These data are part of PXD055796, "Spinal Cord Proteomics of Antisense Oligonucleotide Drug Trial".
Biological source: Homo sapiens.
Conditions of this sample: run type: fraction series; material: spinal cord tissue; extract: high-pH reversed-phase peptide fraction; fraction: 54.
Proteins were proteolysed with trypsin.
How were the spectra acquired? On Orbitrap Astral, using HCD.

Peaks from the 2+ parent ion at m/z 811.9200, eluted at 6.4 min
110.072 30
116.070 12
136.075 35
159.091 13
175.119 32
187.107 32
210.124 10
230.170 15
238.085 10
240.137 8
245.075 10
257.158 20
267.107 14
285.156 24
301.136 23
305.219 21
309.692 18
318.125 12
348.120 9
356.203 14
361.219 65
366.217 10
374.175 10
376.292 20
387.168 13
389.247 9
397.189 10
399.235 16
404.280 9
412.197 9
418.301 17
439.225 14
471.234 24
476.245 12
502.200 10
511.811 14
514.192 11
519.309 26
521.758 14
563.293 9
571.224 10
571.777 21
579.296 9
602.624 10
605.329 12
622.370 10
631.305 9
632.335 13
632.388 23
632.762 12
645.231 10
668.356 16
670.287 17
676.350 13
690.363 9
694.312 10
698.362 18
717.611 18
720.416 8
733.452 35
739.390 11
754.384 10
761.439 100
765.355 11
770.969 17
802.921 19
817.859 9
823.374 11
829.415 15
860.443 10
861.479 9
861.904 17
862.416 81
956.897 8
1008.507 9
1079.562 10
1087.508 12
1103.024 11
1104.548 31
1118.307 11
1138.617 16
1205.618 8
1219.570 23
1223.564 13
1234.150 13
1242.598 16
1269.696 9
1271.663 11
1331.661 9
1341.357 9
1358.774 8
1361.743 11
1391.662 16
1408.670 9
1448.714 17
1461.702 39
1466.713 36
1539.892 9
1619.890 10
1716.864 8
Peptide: [+304.2071]-VDLEPGTMDSVR (confidence 99%)
Modifications: a TMTpro tag on the N-terminus
Chemical formula: C62[13C]7H116N16[15N]2O24S
Mass error: -3.2 ppm
Precursor neutral mass: 1621.825 Da
Peaks accounted for:
175.119: y1
361.219: y3
476.245: y4
765.355: y7
862.416: y8
1104.548: y10
1219.570: y11
404.280: b1
519.309: b2
632.388: b3
761.439: b4
1448.714: b11
257.158: y2-NH3
374.175: y7-H2O++
1087.508: y10-NH3
1331.661: b10-H2O
376.292: a1
802.921: parent-H2O++
348.120: TMD internal
387.168: PGTM internal